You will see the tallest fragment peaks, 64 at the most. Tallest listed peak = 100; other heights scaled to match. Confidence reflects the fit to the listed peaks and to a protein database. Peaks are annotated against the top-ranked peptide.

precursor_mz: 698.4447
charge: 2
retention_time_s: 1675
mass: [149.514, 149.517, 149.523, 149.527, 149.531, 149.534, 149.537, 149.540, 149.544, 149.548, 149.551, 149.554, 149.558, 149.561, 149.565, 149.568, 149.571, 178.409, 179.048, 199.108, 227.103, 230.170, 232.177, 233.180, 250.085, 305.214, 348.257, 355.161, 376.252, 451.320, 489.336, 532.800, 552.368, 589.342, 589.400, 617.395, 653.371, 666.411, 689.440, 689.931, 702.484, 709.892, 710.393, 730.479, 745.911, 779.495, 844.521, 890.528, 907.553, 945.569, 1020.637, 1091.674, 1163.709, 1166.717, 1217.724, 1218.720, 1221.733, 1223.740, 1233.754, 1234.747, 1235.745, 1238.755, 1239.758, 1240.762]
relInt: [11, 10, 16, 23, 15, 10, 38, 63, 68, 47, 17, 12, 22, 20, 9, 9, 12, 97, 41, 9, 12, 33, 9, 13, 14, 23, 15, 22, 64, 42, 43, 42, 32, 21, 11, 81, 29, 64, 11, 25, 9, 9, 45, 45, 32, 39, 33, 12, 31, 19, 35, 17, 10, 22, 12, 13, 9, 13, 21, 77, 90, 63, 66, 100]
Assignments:
m/z 305.214: tag ion
m/z 348.257: a1
m/z 376.252: b1
m/z 451.320: y1
m/z 489.336: b2
m/z 552.368: y2
m/z 589.400: a3
m/z 617.395: b3
m/z 666.411: y3
m/z 689.440: prec-H2O 2+
m/z 689.931: prec-NH3 2+
m/z 702.484: a4
m/z 730.479: b4
m/z 779.495: y4
m/z 844.521: b5
m/z 890.528: y5-NH3
m/z 907.553: y5
m/z 945.569: b6
m/z 1020.637: y6
Match: (tmtpro)-ALQINTK(tmtpro) (99%)
Monoisotopic mass: 1394.8742 Da
Error: +0.4 ppm
Intensity explained: 32%
Bond coverage: 6 of 6
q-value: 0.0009
Organism: Homo sapiens
Precursor neutral mass: 1394.875 Da
Residues whose order the peaks leave open: none

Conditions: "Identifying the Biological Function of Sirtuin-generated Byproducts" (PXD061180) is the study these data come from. Taxonomy: Homo sapiens. Cleaved with trypsin. Which instrument and fragmentation? Orbitrap Fusion Lumos and HCD.